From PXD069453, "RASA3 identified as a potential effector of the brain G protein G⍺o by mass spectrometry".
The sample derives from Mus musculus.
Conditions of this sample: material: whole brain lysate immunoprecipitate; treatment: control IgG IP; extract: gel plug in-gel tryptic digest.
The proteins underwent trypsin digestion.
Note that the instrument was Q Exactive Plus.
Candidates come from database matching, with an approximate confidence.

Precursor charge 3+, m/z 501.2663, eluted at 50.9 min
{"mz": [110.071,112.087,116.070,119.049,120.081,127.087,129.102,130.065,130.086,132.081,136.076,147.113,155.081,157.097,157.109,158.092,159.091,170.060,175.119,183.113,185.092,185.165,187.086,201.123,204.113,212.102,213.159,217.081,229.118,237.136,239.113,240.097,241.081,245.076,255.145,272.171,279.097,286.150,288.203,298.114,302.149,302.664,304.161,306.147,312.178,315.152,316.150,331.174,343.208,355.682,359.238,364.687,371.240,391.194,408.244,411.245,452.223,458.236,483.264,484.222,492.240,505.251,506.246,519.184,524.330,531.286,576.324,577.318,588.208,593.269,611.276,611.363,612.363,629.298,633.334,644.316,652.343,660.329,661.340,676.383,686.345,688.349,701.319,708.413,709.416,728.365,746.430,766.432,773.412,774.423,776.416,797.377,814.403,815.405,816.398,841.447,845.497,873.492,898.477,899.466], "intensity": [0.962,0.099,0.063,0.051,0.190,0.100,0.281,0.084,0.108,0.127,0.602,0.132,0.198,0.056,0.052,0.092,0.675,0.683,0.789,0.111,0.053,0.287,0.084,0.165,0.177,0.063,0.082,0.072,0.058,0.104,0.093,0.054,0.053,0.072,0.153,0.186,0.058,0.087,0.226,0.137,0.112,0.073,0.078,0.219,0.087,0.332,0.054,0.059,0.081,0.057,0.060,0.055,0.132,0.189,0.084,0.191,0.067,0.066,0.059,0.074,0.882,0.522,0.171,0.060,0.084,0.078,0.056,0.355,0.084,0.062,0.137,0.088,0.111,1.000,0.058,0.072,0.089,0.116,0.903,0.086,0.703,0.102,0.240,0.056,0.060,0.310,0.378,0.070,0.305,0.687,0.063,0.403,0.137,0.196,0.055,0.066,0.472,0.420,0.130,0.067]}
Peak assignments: {"110.071": "immonium H", "112.087": "immonium R-NH3", "120.081": "immonium F", "129.102": "internal VG-CO", "157.097": "internal VG", "157.109": "y1-H2O", "158.092": "y1-NH3", "175.119": "y1", "185.165": "internal LV-CO", "213.159": "internal LV", "217.081": "internal SE", "237.136": "internal VH", "239.113": "internal HT", "286.150": "y2-H2O", "302.664": "b5++", "304.161": "y2", "306.147": "y5-H2O++", "315.152": "y5++", "331.174": "b6++", "355.682": "y6-H2O++", "364.687": "y6++", "391.194": "y3", "492.240": "y4", "505.251": "b4", "629.298": "y5", "644.316": "b6-NH3", "661.340": "b6", "728.365": "y6", "746.430": "a7", "774.423": "b7", "841.447": "y7", "845.497": "a8", "873.492": "b8", "898.477": "y8"}
Plausible peptides:
  RFSNVGLVHTSER (prob. 0.99)
Mods: none | Calculated monoisotopic mass: 1500.7797 Da | Mass error: -1.8 ppm | Share of listed intensity explained: 51% | Bonds covered: 9 of 12 | Protein match: SRC kinase signaling inhibitor 1 (Srcin1, Q9QWI6) | Position in protein: 77-89 | Organism: Mus musculus | Precursor neutral mass: 1500.777 Da